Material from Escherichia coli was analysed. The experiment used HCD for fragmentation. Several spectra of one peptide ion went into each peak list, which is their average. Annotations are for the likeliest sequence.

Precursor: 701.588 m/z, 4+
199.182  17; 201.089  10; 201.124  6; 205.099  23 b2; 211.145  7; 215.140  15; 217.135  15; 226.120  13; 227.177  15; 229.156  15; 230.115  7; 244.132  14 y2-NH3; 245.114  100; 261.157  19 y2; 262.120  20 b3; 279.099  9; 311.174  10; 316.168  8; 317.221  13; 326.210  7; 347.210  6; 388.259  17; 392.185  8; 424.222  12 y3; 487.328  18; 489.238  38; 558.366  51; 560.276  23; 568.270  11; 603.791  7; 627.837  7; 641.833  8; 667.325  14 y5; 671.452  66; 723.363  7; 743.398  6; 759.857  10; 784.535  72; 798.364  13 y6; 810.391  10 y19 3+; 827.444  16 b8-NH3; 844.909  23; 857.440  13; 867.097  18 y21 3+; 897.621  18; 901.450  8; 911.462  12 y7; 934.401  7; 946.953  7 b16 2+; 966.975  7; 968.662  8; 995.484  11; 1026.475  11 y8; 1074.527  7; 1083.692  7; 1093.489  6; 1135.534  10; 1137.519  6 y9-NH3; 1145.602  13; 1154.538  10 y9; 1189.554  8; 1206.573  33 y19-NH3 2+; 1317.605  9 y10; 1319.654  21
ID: GFGLLQLDRDFSHYQDIMGWYNK
Certainty: almost certain, 99%
Mods: none | Explained intensity: 24% | Bonds covered: 11 of 22 | Residues the ladder does not order: G1-F2, L5-H13, G19-W20, N22-K23